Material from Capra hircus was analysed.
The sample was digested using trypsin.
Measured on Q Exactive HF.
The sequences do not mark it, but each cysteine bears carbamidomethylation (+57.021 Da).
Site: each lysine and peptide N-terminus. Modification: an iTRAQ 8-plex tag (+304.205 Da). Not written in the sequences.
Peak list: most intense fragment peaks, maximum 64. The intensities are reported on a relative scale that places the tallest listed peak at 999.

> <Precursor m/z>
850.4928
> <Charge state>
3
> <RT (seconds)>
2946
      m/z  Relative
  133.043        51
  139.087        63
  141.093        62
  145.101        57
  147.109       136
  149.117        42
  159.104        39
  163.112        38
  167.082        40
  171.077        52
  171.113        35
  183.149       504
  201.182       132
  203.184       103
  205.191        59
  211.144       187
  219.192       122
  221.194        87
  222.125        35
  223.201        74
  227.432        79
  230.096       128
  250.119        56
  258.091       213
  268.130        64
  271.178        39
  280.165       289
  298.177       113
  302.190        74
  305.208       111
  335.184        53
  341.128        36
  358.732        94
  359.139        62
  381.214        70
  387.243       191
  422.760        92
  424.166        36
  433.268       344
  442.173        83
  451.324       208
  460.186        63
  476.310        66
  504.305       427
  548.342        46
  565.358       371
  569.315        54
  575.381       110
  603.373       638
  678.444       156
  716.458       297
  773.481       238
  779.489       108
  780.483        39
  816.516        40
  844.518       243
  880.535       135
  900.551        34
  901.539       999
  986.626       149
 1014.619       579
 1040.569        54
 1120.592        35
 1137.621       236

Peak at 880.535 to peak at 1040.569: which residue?
gap=160.034; residue=cysteine (C) with carbamidomethylation; residue mass=160.031

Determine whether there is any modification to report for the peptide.
Negative.

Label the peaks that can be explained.
* 565.358 = y2
* 678.444 = y3
* 779.489 = y4
* 880.535 = y5
* 1040.569 = y6
* 1137.621 = y7
* 569.315 = y7 2+
* 433.268 = b1
* 504.305 = b2
* 603.373 = b3
* 716.458 = b4
* 773.481 = b5
* 844.518 = b6
* 901.539 = b7
* 1014.619 = b8
* 1120.592 = y7-NH3
* 476.310 = a2
* 575.381 = a3
* 986.626 = a8
* 171.113 = internal AV
* 183.149 = internal LP-CO
* 211.144 = internal LP
* 230.096 = internal PC-CO
* 258.091 = internal PC
* 280.165 = internal PIS-H2O
* 298.177 = internal PIS
* 341.128 = internal TPC-H2O
* 359.139 = internal TPC
* 460.186 = internal TPCT
* 133.043 = C(cam) immonium

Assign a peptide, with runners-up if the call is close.
QAVLGAGLPISTPCTTINK (confident)